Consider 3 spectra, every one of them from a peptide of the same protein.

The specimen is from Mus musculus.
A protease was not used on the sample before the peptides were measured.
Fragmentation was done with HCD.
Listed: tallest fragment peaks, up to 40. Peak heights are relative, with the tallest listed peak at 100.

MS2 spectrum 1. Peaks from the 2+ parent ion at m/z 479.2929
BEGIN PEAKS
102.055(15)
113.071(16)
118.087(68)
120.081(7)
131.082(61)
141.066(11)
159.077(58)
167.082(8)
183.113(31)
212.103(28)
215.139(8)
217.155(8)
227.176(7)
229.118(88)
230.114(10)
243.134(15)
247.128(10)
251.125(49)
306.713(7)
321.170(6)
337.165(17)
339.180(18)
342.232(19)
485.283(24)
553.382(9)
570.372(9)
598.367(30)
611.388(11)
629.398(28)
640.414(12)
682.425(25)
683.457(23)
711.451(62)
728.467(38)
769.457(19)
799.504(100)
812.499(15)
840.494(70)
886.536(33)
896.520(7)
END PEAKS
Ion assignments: 118.09 y1, 247.13 y2, 629.40 y5, 728.47 y6, 799.50 y7, 886.54 y8, 159.08 b2, 230.11 b3, 485.28 b5, 598.37 b6, 711.45 b7, 840.49 b8, 229.12 y2-H2O, 611.39 y5-H2O, 141.07 b2-H2O, 212.10 b3-H2O, 131.08 a2, 570.37 a6, 683.46 a7, 812.50 a8, 215.14 LE-CO internal, 227.18 IL internal, 243.13 LE internal, 102.06 immonium E
First choice: ASAVRILEV
Reliability: very strong

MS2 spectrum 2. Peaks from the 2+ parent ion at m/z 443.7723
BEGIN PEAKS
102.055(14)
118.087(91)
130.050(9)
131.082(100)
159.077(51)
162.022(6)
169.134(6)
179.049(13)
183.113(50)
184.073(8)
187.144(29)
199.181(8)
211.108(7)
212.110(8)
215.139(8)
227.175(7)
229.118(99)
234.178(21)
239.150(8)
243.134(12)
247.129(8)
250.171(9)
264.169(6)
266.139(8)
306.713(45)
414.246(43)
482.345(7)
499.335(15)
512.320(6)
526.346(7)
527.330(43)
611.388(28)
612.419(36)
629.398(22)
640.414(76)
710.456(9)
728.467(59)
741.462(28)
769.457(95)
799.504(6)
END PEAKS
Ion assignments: 118.09 y1, 247.13 y2, 629.40 y5, 728.47 y6, 799.50 y7, 159.08 b2, 414.25 b4, 527.33 b5, 264.17 b5++, 640.41 b6, 769.46 b7, 229.12 y2-H2O, 611.39 y5-H2O, 710.46 y6-H2O, 131.08 a2, 499.34 a5, 612.42 a6, 741.46 a7, 199.18 IL-CO internal, 215.14 LE-CO internal, 227.18 IL internal, 243.13 LE internal, 482.35 VRIL internal, 512.32 RILE internal, 102.06 immonium E
First choice: SAVRILEV
Reliability: very strong

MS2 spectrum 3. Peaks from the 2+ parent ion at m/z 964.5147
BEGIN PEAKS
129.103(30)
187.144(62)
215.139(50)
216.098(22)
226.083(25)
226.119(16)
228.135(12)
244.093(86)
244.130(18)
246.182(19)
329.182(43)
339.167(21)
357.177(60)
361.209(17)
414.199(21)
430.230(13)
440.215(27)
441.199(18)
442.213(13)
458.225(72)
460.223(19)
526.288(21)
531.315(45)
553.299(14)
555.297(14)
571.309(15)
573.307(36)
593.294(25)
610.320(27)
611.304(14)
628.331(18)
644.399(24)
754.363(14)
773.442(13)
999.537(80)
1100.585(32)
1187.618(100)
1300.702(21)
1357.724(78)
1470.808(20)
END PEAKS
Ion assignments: 246.18 y2, 361.21 y3, 531.32 y5, 644.40 y6, 773.44 y7, 999.54 y9, 1100.59 y10, 1187.62 y11, 1300.70 y12, 1357.72 y13, 1470.81 y14, 215.14 b2, 329.18 b3, 458.23 b4, 571.31 b5, 628.33 b6, 440.22 b4-H2O, 441.20 b4-NH3, 553.30 b5-H2O, 610.32 b6-H2O, 611.30 b6-NH3, 187.14 a2, 430.23 a4, 216.10 NE-CO internal, 226.08 NE-H2O internal, 228.14 LN internal, 244.09 NE internal, 244.13 DK internal, 339.17 LNE-H2O internal, 357.18 LNE internal, 414.20 NELG internal
First choice: TLNELGISTPEELGLDKV
Reliability: very strong

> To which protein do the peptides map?
Cytochrome c oxidase subunit 5A, mitochondrial (Cox5a, P12787).

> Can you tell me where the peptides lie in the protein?
ASAVRILEV (99-107), SAVRILEV (100-107), TLNELGISTPEELGLDKV (129-146).

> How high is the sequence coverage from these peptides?
18% (27 of 146 residues).